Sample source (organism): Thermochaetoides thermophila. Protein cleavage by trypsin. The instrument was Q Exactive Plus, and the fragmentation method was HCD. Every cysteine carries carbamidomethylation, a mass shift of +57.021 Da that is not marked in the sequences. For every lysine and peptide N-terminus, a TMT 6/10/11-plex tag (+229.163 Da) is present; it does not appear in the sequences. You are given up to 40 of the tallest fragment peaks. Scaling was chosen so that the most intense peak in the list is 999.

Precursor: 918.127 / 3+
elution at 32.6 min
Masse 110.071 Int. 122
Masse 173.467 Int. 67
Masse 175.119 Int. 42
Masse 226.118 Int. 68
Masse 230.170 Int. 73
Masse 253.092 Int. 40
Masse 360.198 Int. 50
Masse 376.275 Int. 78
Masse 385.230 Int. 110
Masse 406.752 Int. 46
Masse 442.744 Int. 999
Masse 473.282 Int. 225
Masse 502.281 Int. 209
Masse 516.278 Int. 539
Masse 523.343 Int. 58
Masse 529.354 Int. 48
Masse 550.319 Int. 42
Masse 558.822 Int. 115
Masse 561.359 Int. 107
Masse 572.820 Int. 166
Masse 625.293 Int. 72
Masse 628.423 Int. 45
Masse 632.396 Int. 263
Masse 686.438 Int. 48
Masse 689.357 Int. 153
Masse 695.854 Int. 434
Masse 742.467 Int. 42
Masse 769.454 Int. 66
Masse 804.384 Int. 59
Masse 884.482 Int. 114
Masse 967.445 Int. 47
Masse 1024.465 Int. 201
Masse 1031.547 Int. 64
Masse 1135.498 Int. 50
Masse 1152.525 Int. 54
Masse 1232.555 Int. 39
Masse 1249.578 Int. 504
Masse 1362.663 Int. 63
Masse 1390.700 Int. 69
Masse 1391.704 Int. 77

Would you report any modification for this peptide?
Modifications to report: none.

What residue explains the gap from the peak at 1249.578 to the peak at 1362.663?
Gap: 113.085 | Match: leucine or isoleucine (L/I) | Residue mass: 113.084

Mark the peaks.
y1 175.119; y3 360.198; y4 473.282; y6 689.357; y7 804.384; y8 967.445; y9 1024.465; y10 1152.525; y11 1249.578; y11(2+) 625.293; y12 1362.663; b3 561.359; b4 632.396; b5 769.454; b5(2+) 385.230; b6 884.482; b6(2+) 442.744; b7 1031.547; b7(2+) 516.278; b8(2+) 572.820; b10 1390.700; b10(2+) 695.854; y10-NH3 1135.498; y11-NH3 1232.555; int. PQ 226.118; int. HD 253.092; imm(H) 110.071; whole tag 230.170; b10 isotope 1391.704

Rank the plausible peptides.
IAFAHDFIMDLPQGYDTDIGQR
How sure: confident
Competing matches: nothing close

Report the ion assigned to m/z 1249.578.
The peak at m/z 1249.578 belongs to y11, i.e. the last 11 residues (PQGYDTDIGQR), charge 1+.

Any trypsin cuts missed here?
It has none.

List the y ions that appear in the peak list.
y1, y3, y4, y6, y7, y8, y9, y10, y11 and y12.